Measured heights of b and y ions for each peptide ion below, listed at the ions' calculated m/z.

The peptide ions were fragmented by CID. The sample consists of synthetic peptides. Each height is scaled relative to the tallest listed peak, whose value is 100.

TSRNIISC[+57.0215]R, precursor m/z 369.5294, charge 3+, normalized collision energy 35
168.078 ... 1 y2^2
173.098 ... 1 b3^2
175.119 ... 1 y1
189.087 ... 1 b2
211.594 ... 4 y3^2
230.119 ... 1 b4^2
268.136 ... 7 y4^2
286.661 ... 16 b5^2
335.150 ... 4 y2
343.203 ... 41 b6^2
345.188 ... 1 b3
386.719 ... 1 b7^2
422.182 ... 100 y3
459.231 ... 5 b4
459.751 ... 5 y7^2
503.267 ... 4 y8^2
535.266 ... 13 y4
572.315 ... 21 b5
648.350 ... 1 y5
685.399 ... 1 b6
772.431 ... 1 b7

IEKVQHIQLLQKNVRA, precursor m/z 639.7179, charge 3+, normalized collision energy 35
186.118 ... 1 b3^2
230.137 ... 1 y4^2
235.652 ... 1 b4^2
243.134 ... 7 b2
246.156 ... 2 y2
294.185 ... 1 y5^2
345.224 ... 2 y3
358.214 ... 3 y6^2
368.211 ... 2 b6^2
371.229 ... 6 b3
414.756 ... 3 y7^2
424.753 ... 8 b7^2
459.267 ... 16 y4
470.297 ... 20 b4
471.298 ... 14 y8^2
488.782 ... 8 b8^2
535.327 ... 17 y9^2
545.324 ... 15 b9^2
587.362 ... 50 y5
591.870 ... 38 y10^2
598.356 ... 23 b5
601.866 ... 40 b10^2
660.399 ... 35 y11^2
665.896 ... 6 b11^2
715.421 ... 54 y6
724.428 ... 60 y12^2
735.415 ... 12 b6
773.962 ... 89 y13^2
828.505 ... 11 y7
836.499 ... 5 b14^2
838.010 ... 100 y14^2
848.499 ... 8 b7
902.531 ... 22 y15^2
914.549 ... 10 b15^2
941.589 ... 7 y8
976.557 ... 4 b8
1069.648 ... 5 y9
1089.641 ... 4 b9
1182.732 ... 2 y10
1202.726 ... 2 b10
1330.784 ... 1 b11

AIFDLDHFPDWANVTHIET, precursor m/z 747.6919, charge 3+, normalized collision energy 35
249.108 ... 2 y2
250.129 ... 1 y4^2
332.197 ... 2 b3
350.187 ... 1 y6^2
362.192 ... 2 y3
407.209 ... 1 y7^2
442.727 ... 1 y8^2
447.224 ... 3 b4
480.235 ... 1 b8^2
499.251 ... 8 y4
528.761 ... 1 b9^2
535.767 ... 3 y9^2
560.308 ... 4 b5
586.275 ... 10 b10^2
593.280 ... 2 y10^2
600.299 ... 31 y5
641.807 ... 11 y11^2
675.335 ... 8 b6
679.314 ... 65 b11^2
699.367 ... 41 y6
714.833 ... 93 b12^2
715.341 ... 93 y12^2
771.854 ... 45 b13^2
783.870 ... 3 y13^2
812.394 ... 11 b7
813.410 ... 36 y7
821.388 ... 100 b14^2
841.384 ... 6 y14^2
871.912 ... 32 b15^2
884.447 ... 12 y8
897.926 ... 5 y15^2
940.442 ... 30 b16^2
955.439 ... 7 y16^2
959.462 ... 13 b8
996.984 ... 80 b17^2
1070.526 ... 4 y9
1085.516 ... 1 y18^2
1171.542 ... 15 b10
1185.553 ... 1 y10
1282.606 ... 1 y11
1357.621 ... 3 b11
1428.658 ... 2 b12
1429.675 ... 3 y12
1742.817 ... 1 b15